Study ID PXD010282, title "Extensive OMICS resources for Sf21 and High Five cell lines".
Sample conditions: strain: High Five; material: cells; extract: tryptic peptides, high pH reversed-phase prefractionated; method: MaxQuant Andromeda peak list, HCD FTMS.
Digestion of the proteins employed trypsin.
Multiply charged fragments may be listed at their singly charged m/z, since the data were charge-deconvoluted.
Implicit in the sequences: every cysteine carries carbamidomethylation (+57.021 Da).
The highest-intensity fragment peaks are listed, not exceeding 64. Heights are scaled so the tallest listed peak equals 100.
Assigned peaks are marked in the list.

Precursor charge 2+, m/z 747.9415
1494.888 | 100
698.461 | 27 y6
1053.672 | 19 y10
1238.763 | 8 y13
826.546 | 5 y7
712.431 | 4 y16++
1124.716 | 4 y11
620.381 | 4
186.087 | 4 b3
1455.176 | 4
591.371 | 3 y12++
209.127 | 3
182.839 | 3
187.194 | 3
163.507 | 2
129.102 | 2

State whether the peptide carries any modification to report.
Nope.

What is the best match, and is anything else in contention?
AGGAGGAGGLKPVIITR
Probability correct: 99%